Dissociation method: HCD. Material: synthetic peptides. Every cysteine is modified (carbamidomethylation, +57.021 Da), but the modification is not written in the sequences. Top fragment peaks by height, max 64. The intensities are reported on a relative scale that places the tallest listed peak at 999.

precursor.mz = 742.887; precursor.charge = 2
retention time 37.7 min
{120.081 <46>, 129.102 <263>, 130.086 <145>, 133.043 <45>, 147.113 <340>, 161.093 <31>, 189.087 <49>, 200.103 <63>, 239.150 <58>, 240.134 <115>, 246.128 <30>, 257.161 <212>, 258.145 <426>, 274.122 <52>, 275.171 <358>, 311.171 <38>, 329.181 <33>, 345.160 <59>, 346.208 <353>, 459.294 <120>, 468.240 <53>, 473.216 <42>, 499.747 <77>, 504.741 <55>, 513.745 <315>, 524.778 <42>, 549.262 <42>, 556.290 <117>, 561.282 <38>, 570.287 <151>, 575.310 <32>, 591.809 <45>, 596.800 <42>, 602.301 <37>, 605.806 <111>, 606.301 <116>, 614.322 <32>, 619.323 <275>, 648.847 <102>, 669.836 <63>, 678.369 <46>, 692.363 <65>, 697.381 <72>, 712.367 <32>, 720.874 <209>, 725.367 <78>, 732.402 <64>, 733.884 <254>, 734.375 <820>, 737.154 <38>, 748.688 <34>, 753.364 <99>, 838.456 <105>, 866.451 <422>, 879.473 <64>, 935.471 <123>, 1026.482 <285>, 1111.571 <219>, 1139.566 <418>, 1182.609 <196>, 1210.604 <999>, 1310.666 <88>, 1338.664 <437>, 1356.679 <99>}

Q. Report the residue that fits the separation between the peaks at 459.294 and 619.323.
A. Subtraction gives 160.029, which matches the residue mass of cysteine (C) with carbamidomethylation (160.031).

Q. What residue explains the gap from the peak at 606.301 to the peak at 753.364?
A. The interval measures 147.063 and matches phenylalanine (F), residue mass 147.068.

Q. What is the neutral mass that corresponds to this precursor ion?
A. Neutral mass = 2 × (m/z − 1.00728) = 1483.759 Da.

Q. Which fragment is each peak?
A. 147.113 = y1+ +K | 275.171 = y2+ +Q | 346.208 = y3+ +A | 459.294 = y4+ +L | 619.323 = y5+ +C | 732.402 = y6+ +I | 879.473 = y7+ +F | 575.310 = y9++ +NR | 648.847 = y10++ +F | 692.363 = y11++ +S | 189.087 = b2+ +TS | 606.301 = b5+ +FNR | 753.364 = b6+ +F | 866.451 = b7+ +I | 1026.482 = b8+ +C | 513.745 = b8++ | 1139.566 = b9+ +L | 570.287 = b9++ | 1210.604 = b10+ +A | 605.806 = b10++ | 1338.664 = b11+ +Q | 669.836 = b11++ | 129.102 = y1-H2O+ | 130.086 = y1-NH3+ | 257.161 = y2-H2O+ | 258.145 = y2-NH3+ | 329.181 = y3-NH3+ | 602.301 = y5-NH3+ | 504.741 = b8-H2O++ | 561.282 = b9-H2O++ | 596.800 = b10-H2O++ | 161.093 = a2+ | 838.456 = a7+ | 1111.571 = a9+ | 1182.609 = a10+ | 1310.666 = a11+ | 733.884 = parent-H2O++ | 734.375 = parent-NH3++ | 200.103 = internal-AQ | 246.128 = internal-IC-CO | 274.122 = internal-IC | 345.160 = internal-CLA | 473.216 = internal-CLAQ | 120.081 = imm. F | 133.043 = imm. C(cam)

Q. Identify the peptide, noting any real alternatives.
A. TSFNRFICLAQK (confidence 0.99)

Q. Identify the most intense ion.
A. What appears at m/z 1210.604 is b10+, namely the first 10 residues (TSFNRFICLA), charge 1+.